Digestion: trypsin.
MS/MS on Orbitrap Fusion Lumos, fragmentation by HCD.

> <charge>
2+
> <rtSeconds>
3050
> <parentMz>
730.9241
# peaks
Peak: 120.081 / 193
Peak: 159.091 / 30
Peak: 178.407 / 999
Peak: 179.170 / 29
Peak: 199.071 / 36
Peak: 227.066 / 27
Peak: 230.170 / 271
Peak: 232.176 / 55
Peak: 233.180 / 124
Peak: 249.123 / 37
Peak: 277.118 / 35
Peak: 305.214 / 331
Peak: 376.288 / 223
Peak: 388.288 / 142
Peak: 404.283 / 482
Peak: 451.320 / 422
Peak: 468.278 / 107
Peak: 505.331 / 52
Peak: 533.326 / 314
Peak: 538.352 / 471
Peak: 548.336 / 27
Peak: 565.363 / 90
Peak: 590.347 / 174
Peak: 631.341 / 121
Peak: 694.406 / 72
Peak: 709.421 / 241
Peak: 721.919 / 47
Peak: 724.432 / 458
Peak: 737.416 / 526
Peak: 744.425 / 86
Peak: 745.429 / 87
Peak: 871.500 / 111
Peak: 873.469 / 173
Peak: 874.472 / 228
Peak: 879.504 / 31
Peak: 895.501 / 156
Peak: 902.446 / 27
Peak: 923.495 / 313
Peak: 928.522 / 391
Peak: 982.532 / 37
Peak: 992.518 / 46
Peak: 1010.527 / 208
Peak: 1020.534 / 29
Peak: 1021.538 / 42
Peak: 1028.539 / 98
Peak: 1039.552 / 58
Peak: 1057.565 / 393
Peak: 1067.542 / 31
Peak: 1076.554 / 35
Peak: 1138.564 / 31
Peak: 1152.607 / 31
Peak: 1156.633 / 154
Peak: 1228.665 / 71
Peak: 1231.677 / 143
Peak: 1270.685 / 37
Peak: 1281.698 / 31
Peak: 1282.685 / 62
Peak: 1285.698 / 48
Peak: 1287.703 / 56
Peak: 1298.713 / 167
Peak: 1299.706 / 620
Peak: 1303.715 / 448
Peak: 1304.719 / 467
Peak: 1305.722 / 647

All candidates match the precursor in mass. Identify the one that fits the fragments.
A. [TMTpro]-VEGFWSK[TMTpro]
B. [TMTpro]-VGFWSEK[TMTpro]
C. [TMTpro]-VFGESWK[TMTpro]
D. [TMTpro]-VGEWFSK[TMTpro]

Result: A, [TMTpro]-VEGFWSK[TMTpro]. Match counts for b and y ions: 12 for A, 4 for B, 6 for C and 8 for D.

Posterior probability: 0.99
Identified fragments:
- 120.081: immonium F
- 159.091: immonium W
- 305.214: tag ion
- 376.288: a1
- 404.283: b1
- 451.320: y1
- 505.331: a2
- 533.326: b2
- 538.352: y2
- 590.347: b3
- 709.421: a4
- 721.919: precursor-H2O 2+
- 724.432: y3
- 737.416: b4
- 871.500: y4
- 895.501: a5
- 923.495: b5
- 928.522: y5
- 982.532: a6
- 992.518: b6-H2O
- 1010.527: b6
- 1039.552: y6-H2O
- 1057.565: y6